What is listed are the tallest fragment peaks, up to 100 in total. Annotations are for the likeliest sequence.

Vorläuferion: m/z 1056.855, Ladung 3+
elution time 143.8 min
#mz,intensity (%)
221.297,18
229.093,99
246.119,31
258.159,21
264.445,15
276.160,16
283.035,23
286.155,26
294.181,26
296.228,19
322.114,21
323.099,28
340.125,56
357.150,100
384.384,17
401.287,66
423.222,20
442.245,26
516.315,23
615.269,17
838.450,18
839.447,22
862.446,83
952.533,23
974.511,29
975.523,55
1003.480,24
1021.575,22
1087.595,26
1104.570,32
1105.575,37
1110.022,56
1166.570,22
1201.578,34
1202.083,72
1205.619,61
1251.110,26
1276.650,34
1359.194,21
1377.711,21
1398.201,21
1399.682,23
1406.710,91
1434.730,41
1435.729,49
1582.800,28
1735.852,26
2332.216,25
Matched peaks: 229.093 -> b2, 340.125 -> b3-NH3, 357.150 -> b3, 401.287 -> y3, 516.315 -> y4, 838.450 -> b8, 862.446 -> y7, 975.523 -> y8, 1003.480 -> y18^2+, 1104.570 -> y9, 1105.575 -> y9 M+1, 1201.578 -> y22^2+, 1202.083 -> y22^2+ M+1, 1205.619 -> y10, 1251.110 -> y23^2+, 1276.650 -> y11, 1377.711 -> y12, 1398.201 -> y26-NH3^2+, 1406.710 -> y26^2+, 1434.730 -> y13, 1435.729 -> y13 M+1
Matches:
1) NNQPTLVAIPDSSVEFGTATEISQMDIIR plus a sodium ion in place of a proton (+21.982 Da), site not determined, 0.90
From protein: Metalloendopeptidase (LOC115586110, A0A671XG76); Location: 221-249; Precursor neutral mass: 3167.543 Da

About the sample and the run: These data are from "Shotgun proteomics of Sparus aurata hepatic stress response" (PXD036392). The material is from Sparus aurata. Proteins were subjected to digestion with trypsin. MS instrument: Q Exactive.